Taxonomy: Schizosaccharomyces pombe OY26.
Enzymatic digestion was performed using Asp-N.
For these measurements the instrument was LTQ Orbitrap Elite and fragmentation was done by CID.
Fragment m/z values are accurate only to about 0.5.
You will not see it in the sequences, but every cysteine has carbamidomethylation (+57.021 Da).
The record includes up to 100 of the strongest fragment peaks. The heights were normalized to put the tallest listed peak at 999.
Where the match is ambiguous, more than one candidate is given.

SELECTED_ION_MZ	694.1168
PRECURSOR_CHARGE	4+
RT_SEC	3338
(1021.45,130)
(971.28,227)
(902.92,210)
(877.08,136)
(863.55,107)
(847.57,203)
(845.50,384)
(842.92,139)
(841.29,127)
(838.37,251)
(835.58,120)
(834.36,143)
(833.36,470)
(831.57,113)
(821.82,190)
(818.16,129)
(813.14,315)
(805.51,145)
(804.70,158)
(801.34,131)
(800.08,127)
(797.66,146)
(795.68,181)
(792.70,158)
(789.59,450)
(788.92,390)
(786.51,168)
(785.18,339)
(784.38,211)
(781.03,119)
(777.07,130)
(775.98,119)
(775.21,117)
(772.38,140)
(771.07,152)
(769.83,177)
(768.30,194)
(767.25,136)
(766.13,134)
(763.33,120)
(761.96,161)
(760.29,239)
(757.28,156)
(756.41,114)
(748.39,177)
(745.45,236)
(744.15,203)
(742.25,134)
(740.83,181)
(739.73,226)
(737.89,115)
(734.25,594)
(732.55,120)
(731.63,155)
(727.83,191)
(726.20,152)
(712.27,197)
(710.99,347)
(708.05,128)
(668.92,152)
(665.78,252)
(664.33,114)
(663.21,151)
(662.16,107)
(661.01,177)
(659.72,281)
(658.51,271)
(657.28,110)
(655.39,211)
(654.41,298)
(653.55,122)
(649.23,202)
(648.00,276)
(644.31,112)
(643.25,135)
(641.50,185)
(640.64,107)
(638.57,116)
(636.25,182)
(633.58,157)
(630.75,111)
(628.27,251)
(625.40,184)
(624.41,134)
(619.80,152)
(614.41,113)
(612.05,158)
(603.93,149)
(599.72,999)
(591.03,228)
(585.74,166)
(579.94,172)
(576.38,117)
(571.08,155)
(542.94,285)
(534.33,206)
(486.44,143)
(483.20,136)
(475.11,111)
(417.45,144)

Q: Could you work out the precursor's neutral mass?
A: 2772.438 Da; that is (m/z − 1.00728) times 4.

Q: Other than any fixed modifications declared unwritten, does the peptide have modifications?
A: No, nothing to report.

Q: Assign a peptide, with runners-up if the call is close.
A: DFNNHKSKLLGVITGKSTPSSQAEKS (almost certain)

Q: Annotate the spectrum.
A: 599.72 b10^2, 628.27 b5, 654.41 y13^2, 710.99 y14^2, 734.25 b13^2, 756.41 b6, 788.92 y16^2, 813.14 b15^2, 833.36 y8, 834.36 y8 isotope, 845.50 y17^2, 877.08 b16^2, 1021.45 y10